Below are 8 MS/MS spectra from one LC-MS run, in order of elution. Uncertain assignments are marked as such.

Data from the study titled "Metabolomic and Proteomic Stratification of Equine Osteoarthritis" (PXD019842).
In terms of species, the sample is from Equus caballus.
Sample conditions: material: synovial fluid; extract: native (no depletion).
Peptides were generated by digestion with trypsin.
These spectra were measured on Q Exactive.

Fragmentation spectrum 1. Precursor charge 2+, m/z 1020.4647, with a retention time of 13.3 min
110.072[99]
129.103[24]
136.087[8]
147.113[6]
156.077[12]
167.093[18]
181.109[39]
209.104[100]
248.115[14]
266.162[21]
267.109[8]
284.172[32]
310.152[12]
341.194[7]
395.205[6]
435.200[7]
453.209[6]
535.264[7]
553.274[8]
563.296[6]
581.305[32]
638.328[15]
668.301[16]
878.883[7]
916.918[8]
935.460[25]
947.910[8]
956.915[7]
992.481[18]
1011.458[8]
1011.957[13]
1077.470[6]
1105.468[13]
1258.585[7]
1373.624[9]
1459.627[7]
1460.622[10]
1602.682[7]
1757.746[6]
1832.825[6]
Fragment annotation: y1 +K = 147.113; y2 +H = 284.172; y5 +PAE = 581.305; y8 +PQE = 935.460; y10 +EH(cam) = 1258.585; y13 +DDN = 1602.682; b2 +HA = 209.104; b3 +T = 310.152; b5 +KD = 553.274; b6 +D = 668.301; b9 +NEH(cam) = 1105.468; b12 +PQE = 1459.627; b15++ +PAE = 878.883; y1-H2O = 129.103; y2-H2O = 266.162; y3-H2O = 395.205; y5-H2O = 563.296; b5-H2O = 535.264; a2 = 181.109; a9 = 1077.470; precursor-H2O++ = 1011.458; precursor-NH3++ = 1011.957; internal EH = 267.109; internal PAEH = 435.200; Imm-H = 110.072; b12 13C = 1460.622
Peptide matches:
* HATKDDNEH(cam)PQEPAEHK, probability 55%
* HATKDDNE(cam)HPQEPAEHK, probability 15%
* none of these, probability 30%
Measured neutral mass: 2038.915 Da

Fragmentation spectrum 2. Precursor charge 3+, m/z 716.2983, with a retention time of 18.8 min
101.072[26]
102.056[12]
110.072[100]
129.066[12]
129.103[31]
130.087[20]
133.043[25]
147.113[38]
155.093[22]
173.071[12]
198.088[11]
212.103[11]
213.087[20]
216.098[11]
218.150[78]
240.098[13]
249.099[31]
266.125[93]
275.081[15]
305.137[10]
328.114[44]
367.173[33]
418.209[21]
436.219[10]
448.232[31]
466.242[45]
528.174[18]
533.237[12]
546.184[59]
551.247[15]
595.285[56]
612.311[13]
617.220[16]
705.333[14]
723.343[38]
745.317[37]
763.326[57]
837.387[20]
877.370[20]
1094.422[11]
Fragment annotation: y1 +K = 147.113; y2 +A = 218.150; y3 +W(diox) = 436.219; y4 +D = 551.247; y6 +PD = 763.326; y7 +N = 877.370; y9 +GC(cam) = 1094.422; b2 +HQ = 266.125; b3 +T = 367.173; b4 +V = 466.242; b5 +E = 595.285; b6 +Q = 723.343; b7 +N = 837.387; y1-H2O = 129.103; y1-NH3 = 130.087; y3-H2O = 418.209; y4-H2O = 533.237; y6-H2O = 745.317; b2-NH3 = 249.099; b4-H2O = 448.232; b6-H2O = 705.333; internal NT-H2O = 198.088; internal NP = 212.103; internal PD = 213.087; internal NT = 216.098; internal C(cam)N = 275.081; internal PDD = 328.114; internal PDDW(diox) = 546.184; internal PDDW(diox)A = 617.220; Imm-Q = 101.072; Imm-E = 102.056; Imm-H = 110.072; Imm-C(cam) = 133.043
Peptide matches:
* HQTVEQNTDGC(cam)NPDDW(diox)AK, probability 90%
Theoretical neutral mass: 2145.8658 Da
Error: +3.4 ppm
Intensity explained: 91%
Measured neutral mass: 2145.873 Da
Order taken from the database: H1-Q2, T8-D9, G10-C11, P13-D14

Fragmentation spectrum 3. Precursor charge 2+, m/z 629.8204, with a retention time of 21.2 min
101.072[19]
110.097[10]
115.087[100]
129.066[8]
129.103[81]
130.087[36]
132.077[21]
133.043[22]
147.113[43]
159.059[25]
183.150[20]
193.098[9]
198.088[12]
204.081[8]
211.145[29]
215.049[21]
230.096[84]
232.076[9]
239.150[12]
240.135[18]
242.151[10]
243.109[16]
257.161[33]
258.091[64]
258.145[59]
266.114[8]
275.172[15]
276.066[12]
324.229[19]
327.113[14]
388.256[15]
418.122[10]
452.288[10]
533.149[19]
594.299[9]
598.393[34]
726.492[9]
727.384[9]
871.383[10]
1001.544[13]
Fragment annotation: y1 +K = 147.113; y2 +Q = 275.172; y3 +L = 388.256; y5 +PL = 598.393; y6 +K = 726.492; y8 +C(cam)D = 1001.544; b2 +(+26)-AC(cam) = 258.091; b3 +C(cam) = 418.122; b4 +D = 533.149; b7 +KPL = 871.383; y1-H2O = 129.103; y1-NH3 = 130.087; y2-H2O = 257.161; y2-NH3 = 258.145; a2 = 230.096; internal PL-CO = 183.150; internal PL = 211.145; internal LQ = 242.151; internal C(cam)D = 276.066; internal PLL = 324.229; internal PLLQ = 452.288; Imm-Q = 101.072; Imm-C(cam) = 133.043
Peptide matches:
* (+26)-AC(cam)C(cam)DKPLLQK, probability 90%
Theoretical neutral mass: 1257.6210 Da
Error: +4.2 ppm
Intensity explained: 68%
Measured neutral mass: 1257.626 Da
Order taken from the database: A1-C2, P6-L7

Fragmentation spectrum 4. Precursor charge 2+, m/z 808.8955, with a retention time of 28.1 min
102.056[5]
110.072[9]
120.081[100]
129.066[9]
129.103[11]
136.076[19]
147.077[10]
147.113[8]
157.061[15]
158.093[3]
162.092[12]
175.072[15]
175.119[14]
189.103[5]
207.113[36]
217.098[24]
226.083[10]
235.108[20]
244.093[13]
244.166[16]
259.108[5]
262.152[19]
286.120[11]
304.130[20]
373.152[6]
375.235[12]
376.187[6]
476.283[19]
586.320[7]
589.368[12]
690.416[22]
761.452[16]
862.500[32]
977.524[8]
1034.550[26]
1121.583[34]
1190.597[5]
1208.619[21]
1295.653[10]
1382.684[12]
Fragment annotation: y1 +R = 175.119; y2 +S = 262.152; y3 +I = 375.235; y4 +T = 476.283; y5 +L = 589.368; y6 +T = 690.416; y7 +A = 761.452; y8 +T = 862.500; y9 +N(deam) = 977.524; y10 +G = 1034.550; y11 +S = 1121.583; y12 +S = 1208.619; y13 +S = 1295.653; y14 +S = 1382.684; b2 +FS = 235.108; y1-NH3 = 158.093; y12-H2O = 1190.597; b2-H2O = 217.098; b3-H2O = 304.130; a2 = 207.113; internal SS-CO = 147.077; internal SS-H2O = 157.061; internal SS = 175.072; Imm-F = 120.081
Peptide matches:
* FSSSSSGN(deam)TATLTISR, probability 99%
Theoretical neutral mass: 1615.7689 Da
Error: +4.6 ppm
Intensity explained: 77%
Measured neutral mass: 1615.776 Da
Order taken from the database: F1-S2

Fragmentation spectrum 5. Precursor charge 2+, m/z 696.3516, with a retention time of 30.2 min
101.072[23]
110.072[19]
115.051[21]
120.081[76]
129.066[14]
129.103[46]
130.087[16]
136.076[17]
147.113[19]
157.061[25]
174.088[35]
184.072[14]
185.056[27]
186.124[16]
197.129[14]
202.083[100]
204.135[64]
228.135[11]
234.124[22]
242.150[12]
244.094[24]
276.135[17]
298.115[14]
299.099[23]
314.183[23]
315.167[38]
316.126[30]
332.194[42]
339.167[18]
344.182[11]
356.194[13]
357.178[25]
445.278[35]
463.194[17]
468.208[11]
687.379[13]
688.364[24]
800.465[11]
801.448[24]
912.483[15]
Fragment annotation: y1 +K = 147.113; y2 +G = 204.135; y3 +Q = 332.194; y4 +L = 445.278; y6 +N(deam)Q = 688.364; y7 +L = 801.448; b2 +NS = 202.083; b3 +N = 316.126; b4 +F = 463.194; y1-H2O = 129.103; y1-NH3 = 130.087; y2-H2O = 186.124; y3-H2O = 314.183; y3-NH3 = 315.167; y8-NH3 = 912.483; b2-H2O = 184.072; b2-NH3 = 185.056; b3-H2O = 298.115; b3-NH3 = 299.099; a2 = 174.088; internal QL = 242.150; internal N(deam)Q = 244.094; internal FQ = 276.135; internal QLN(deam) = 357.178; Imm-Q = 101.072; Imm-F = 120.081
Peptide matches:
* NSNFQLN(deam)QLQGK, probability 60%
* NSNFQLNQ(deam)LQGK, probability 30%
Measured neutral mass: 1390.689 Da

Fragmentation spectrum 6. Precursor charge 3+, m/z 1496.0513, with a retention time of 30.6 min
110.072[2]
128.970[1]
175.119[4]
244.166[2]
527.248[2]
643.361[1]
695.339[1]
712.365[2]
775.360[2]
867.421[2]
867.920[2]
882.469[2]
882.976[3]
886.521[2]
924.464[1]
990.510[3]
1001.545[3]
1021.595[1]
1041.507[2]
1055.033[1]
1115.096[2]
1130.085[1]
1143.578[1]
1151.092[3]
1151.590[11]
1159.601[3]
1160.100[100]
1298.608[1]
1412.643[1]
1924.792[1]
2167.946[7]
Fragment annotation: y1 +R = 175.119; y21++ = 1159.601; y21-NH3++ = 1151.092; Imm-H = 110.072
Peptide matches:
* TDFC(cam)HHPLSHGFDYFHGLPVTNLRDC(cam)KPGEGTVFTTGIR, probability 35%
* none of these, probability 65%
Measured neutral mass: 4485.132 Da

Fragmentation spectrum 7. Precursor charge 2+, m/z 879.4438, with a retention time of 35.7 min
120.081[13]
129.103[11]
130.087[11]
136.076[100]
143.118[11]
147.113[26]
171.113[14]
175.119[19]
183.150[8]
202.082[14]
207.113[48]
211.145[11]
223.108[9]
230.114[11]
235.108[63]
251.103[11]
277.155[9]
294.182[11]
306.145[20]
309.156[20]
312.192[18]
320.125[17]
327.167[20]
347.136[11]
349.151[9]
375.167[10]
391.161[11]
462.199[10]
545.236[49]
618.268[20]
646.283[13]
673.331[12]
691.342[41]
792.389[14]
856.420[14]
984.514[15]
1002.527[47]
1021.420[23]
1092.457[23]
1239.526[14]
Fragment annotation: y1 +K = 147.113; y5 = 691.342; y6 +T = 792.389; y8 +PL = 1002.527; b2 +YA = 235.108; b3 +A = 306.145; y1-H2O = 129.103; y1-NH3 = 130.087; y5-H2O = 673.331; y8-H2O = 984.514; b4-H2O = 375.167; b5-H2O = 462.199; a2 = 207.113; internal LP-CO = 183.150; internal LP = 211.145; internal SY-CO = 223.108; internal TQ = 230.114; internal SY = 251.103; internal YL = 277.155; internal PLT-H2O = 294.182; internal PTQ-H2O = 309.156; internal PLT = 312.192; internal PTQ = 327.167; internal QW(diox) = 347.136; internal PTQW(diox) = 545.236; Imm-Y = 136.076
Peptide matches:
* YAASSYLPLTPTQW(diox)K, probability 35%
* none of these, probability 65%
Measured neutral mass: 1756.873 Da

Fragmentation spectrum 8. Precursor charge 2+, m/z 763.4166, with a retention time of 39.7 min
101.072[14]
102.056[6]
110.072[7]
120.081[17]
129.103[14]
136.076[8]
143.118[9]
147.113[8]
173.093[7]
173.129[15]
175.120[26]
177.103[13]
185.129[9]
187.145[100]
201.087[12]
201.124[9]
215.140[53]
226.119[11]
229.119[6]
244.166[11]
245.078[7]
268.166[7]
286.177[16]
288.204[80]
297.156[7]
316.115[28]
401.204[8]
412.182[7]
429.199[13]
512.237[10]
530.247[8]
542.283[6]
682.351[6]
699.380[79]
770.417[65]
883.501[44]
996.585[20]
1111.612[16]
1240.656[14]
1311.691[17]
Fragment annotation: y1 +R = 175.120; y2 +L = 288.204; y6 = 699.380; y7 +A = 770.417; y8 +L = 883.501; y9 +L = 996.585; y10 +D = 1111.612; y11 +E = 1240.656; b2 +AL = 185.129; b3 +T = 286.177; b5 +ED = 530.247; y6-NH3 = 682.351; b3-H2O = 268.166; b5-H2O = 512.237; internal LT-CO = 187.145; internal DL-CO = 201.124; internal LT = 215.140; internal PQ = 226.119; internal DL = 229.119; internal ED = 245.078; internal APQ = 297.156; internal PQAD = 412.182; Imm-Q = 101.072; Imm-E = 102.056
Peptide matches:
* ALTEDLLAPQADLR, probability 75%
* none of these, probability 25%
Measured neutral mass: 1524.819 Da